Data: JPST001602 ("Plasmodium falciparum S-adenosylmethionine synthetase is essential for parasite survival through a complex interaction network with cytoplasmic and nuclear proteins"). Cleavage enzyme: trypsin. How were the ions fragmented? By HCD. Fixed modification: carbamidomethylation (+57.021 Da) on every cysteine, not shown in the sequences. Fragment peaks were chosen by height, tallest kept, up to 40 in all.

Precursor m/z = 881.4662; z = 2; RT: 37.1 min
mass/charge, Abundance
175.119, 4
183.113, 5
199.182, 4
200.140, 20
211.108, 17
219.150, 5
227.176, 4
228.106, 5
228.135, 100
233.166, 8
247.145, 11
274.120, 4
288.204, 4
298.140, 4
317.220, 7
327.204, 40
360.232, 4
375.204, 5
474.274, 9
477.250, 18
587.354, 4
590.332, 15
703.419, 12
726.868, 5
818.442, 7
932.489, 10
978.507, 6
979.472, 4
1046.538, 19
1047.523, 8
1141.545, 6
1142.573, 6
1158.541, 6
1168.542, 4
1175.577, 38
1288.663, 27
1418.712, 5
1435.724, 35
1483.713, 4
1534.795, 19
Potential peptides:
* VQVFIENNDILCGLK - 99%
Modified residues: only the fixed ones
Chemical formula: C78H128N20O24S
Theoretical neutral mass: 1760.9131 Da
Error: +2.7 ppm
Explained intensity: 85%
Backbone bonds with an ion: 11 of 14
Observed mass: 1760.918 Da
Peak annotations: 228.135: b2; 327.204: b3; 1175.577: y10; 1435.724: y12; 1288.663: y11; 200.140: a2; 1534.795: y13; 1046.538: y9; 477.250: y4; 211.108: b2-NH3; 590.332: y5; 703.419: y6; 247.145: internal VF; 932.489: y8; 474.274: b4; 818.442: y7; 317.220: y3; 1158.541: y10-NH3; 375.204: internal QVF; 219.150: internal VF-CO; 1418.712: y12-NH3; 199.182: internal IL-CO; 227.176: internal IL; 587.354: b5; 360.232: internal VFI